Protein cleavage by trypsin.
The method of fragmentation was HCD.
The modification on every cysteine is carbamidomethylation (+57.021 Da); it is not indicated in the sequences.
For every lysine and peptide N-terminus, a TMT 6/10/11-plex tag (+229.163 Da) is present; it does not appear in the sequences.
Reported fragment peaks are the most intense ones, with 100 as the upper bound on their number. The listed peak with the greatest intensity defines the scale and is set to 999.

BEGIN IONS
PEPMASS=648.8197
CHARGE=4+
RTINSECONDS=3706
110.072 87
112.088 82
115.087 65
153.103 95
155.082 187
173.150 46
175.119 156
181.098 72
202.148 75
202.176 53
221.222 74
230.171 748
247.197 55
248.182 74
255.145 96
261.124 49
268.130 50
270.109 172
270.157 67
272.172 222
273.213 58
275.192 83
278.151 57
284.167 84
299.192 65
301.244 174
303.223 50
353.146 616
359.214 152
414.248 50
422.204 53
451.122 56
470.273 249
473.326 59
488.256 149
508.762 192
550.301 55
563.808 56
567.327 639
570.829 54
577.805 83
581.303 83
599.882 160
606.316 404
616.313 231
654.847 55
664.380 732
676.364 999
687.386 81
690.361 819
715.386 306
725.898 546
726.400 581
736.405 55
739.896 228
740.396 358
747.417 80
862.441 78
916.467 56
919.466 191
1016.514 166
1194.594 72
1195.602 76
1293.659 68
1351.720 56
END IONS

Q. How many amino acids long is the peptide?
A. Length: 23 residues.

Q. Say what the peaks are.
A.
y1 +R	175.119
y2 +P	272.172
y4 +PT	470.273
y5 +P	567.327
y5++	284.167
y6 +P	664.380
b1 +E	359.214
b2 +E	488.256
b4 +AG	616.313
b5 +V	715.386
b9++	577.805
b10++ +G	606.316
b11++ +P	654.847
b12++ +A	690.361
b13++ +V	739.896
y2-NH3	255.145
y5-NH3	550.301
y7-H3PO4	747.417
y8-H3PO4	862.441
y9-H3PO4	919.466
y10-H3PO4	1016.514
y10-H3PO4++	508.762
b10-NH3	1194.594
a5	687.386
internal-GP	155.082
internal-PGD	270.109
internal-PGDT[Phospho]	451.122
imm R-NH3	112.088
whole tag	230.171
b13++ 13C	740.396
b10-NH3 13C	1195.602

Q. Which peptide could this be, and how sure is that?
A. {"EEAGVPRGEGPAVPGDT[Phospho]PPPTPR": "90%"}